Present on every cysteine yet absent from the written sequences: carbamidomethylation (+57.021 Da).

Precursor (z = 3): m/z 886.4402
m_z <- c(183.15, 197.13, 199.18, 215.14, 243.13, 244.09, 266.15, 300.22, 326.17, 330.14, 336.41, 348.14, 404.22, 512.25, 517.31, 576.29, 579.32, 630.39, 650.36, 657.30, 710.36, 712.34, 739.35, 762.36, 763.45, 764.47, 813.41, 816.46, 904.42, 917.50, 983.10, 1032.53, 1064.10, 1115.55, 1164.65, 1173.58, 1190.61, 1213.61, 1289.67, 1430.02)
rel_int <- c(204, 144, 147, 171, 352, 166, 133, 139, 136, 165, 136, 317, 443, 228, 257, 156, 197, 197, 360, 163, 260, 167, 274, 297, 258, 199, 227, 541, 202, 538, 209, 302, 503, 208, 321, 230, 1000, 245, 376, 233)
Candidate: MSFPIGEMQTFVVGTDTGEILAASR, probability 0.90
Modifications: none; Chemical formula: C116H185N29O38S2; Monoisotopic mass: 2656.2877 Da; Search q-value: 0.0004; Measured neutral mass: 2656.299 Da; Stretches of unproven order: M1-I5, G6-E7, M8-V12, G14-T15, G18-E19, A22-R25
Labelled peaks:
1190.61,y12+
816.46,y8+
917.50,y9+
404.22,y4+
1289.67,y13+
243.13,internal-EI
348.14,b3-H2O+
1032.53,y10+
762.36,b7+
517.31,y5+
1173.58,y12-NH3+
1115.55,y11-H2O+
630.39,y6+
215.14,internal-EI-CO
576.29,b5+

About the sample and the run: The proteins were cleaved with trypsin. Which fragmentation method? HCD.